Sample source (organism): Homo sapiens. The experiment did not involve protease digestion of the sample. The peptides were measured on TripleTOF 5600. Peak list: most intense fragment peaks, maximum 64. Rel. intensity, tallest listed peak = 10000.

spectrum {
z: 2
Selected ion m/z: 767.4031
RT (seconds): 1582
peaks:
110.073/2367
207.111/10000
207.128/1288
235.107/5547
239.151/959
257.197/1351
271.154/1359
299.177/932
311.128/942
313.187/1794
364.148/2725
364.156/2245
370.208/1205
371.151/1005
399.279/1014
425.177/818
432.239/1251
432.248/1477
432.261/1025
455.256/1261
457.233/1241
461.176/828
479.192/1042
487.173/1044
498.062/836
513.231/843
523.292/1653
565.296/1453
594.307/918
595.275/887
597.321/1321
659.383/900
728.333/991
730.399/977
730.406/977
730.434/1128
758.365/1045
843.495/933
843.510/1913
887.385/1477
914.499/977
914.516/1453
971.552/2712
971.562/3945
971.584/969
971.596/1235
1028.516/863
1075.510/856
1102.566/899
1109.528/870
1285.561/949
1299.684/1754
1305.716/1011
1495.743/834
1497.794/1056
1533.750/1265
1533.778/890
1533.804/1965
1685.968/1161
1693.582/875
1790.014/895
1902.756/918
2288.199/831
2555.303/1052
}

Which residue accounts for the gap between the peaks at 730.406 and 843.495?
The separation is 113.089, consistent with leucine or isoleucine (L/I) at residue mass 113.084.

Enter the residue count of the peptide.
Residues: 15.

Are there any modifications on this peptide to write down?
No, there is none to report.

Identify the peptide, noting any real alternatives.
{"SFEAQGALANIAVDK": "almost certain"}

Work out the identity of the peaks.
432.25  y4
659.38  y6
730.41  y7
843.50  y8
914.52  y9
971.55  y10
1299.68  y13
235.11  b2
364.15  b3
1102.57  b11
207.11  a2
1533.78  precursor
313.19  int GALA
370.21  int QGAL

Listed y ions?
y4, y6, y7, y8, y9, y10 and y13.

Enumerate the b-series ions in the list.
b2, b3 and b11.

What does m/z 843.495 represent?
m/z 843.495 = y8; the last 8 residues (LANIAVDK), charge 1+.

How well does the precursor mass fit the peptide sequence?
We calculate m/z 767.3990, so the error is +5.3 ppm.